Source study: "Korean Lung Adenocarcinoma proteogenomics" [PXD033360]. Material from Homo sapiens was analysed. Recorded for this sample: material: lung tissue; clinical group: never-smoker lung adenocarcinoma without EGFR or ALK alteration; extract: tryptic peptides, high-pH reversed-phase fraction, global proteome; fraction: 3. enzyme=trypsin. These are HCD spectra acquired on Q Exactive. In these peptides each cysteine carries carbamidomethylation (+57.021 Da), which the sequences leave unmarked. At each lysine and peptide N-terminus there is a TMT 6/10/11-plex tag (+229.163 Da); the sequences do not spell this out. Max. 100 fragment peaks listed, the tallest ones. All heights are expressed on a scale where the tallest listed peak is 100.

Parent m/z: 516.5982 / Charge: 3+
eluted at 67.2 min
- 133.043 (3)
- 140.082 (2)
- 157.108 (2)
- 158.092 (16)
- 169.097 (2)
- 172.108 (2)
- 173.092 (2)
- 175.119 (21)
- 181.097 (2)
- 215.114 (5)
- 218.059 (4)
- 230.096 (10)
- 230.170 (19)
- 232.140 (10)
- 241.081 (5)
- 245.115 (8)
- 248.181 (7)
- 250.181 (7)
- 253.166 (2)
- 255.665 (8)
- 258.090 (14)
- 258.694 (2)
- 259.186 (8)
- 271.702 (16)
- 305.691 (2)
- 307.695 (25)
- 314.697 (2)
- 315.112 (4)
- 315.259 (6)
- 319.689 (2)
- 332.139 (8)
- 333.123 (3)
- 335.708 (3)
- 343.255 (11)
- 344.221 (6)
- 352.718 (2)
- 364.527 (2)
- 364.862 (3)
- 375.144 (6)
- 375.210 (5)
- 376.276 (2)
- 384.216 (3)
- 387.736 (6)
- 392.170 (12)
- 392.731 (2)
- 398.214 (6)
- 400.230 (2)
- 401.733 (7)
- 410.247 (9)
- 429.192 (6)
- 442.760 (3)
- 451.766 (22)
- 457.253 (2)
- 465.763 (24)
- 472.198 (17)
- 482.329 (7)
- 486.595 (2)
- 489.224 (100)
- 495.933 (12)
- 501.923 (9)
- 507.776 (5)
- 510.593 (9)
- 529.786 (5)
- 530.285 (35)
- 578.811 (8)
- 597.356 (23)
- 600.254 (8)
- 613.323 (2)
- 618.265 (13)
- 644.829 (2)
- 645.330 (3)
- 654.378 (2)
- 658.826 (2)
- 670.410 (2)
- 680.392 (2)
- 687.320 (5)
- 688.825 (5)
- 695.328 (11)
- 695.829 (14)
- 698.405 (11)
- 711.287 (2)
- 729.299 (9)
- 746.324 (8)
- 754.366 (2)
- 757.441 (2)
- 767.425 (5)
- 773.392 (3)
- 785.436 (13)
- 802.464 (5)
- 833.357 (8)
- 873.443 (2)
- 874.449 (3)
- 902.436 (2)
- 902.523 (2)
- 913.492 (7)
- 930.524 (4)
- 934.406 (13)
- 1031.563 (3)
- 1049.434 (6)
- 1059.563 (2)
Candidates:
- IRDTSQEPCGR: 0.99
Chemical formula: C59[13C]4H107N20[15N]O22S
Precursor mass error: +0.2 ppm
Matched intensity: 67%
Bonds covered: 10 of 10
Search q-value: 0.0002
Protein match: Ankyrin-3 (ANK3, Q12955)
Location: 1401-1411
Order not fixed by the main ion series: none
Peak labels:
175.119  y1
232.140  y2
392.170  y3
489.224  y4
245.115  y4²⁺
618.265  y5
746.324  y6
833.357  y7
934.406  y8
1049.434  y9
343.255  b1
250.181  b2²⁺
307.695  b3²⁺
802.464  b5
401.733  b5²⁺
930.524  b6
465.763  b6²⁺
1059.563  b7
530.285  b7²⁺
578.811  b8²⁺
658.826  b9²⁺
157.108  y1-H2O
158.092  y1-NH3
215.114  y2-NH3
375.144  y3-NH3
472.198  y4-NH3
600.254  y5-H2O
729.299  y6-NH3
482.329  b2-NH3
597.356  b3-NH3
698.405  b4-NH3
785.436  b5-NH3
392.731  b5-H2O²⁺
913.492  b6-NH3
457.253  b6-NH3²⁺
315.259  a1
902.523  a6
1031.563  a7
510.593  precursor-H2O³⁺
218.059  internal-CG
230.096  internal-PC-CO
258.090  internal-PC
315.112  internal-PCG
133.043  imm(C(cam))
230.170  cleaved tag